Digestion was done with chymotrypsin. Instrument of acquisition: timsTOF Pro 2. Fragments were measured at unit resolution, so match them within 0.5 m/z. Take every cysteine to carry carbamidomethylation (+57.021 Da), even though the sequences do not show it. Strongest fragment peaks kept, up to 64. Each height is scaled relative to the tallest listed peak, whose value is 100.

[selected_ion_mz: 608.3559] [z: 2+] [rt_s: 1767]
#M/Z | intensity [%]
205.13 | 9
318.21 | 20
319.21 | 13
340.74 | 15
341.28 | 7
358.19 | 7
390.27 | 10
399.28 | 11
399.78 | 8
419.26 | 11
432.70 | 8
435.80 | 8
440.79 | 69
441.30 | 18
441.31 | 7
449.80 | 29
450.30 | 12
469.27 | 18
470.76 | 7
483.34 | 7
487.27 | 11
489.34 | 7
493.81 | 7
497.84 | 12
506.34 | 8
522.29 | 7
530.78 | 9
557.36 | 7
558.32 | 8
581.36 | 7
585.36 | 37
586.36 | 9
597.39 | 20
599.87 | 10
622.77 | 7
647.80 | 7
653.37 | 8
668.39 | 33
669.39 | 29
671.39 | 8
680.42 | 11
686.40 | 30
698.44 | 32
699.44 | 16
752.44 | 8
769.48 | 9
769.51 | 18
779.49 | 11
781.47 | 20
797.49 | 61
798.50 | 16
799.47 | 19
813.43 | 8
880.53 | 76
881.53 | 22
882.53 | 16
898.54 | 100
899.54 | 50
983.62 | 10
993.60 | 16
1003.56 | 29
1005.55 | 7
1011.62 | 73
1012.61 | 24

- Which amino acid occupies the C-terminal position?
  W, tryptophan.

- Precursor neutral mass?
  The neutral mass is 1214.697 Da, from (m/z − 1.00728) × 2.

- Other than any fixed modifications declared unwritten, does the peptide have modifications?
  No modification to report.

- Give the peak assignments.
  y1 205.13, y2 318.21, b3 341.28, b8++ 399.28, y3 419.26, b9++ 449.80, b5 469.27, b10++ 506.34, b6 597.39, b7-H2O 680.42, b7 698.44, b7 13C 699.44, a8 769.51, b8-H2O 779.49, b8 797.49, b8 13C 798.50, b9-H2O 880.53, b9 898.54, b9 13C 899.54, a10 983.62, b10-H2O 993.60, y9 1003.56, b10 1011.62, b10 13C 1012.61

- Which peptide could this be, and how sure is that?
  {"VLKAGQTVTIW": "99%"}

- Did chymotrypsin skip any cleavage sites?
  Cleavage did not occur after L2; the total is 1.

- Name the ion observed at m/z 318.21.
  The peak at m/z 318.21 is assigned to y2, which represents the last 2 residues (IW), charge 1+.

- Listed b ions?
  b3, b5, b6, b7, b8, b9 and b10.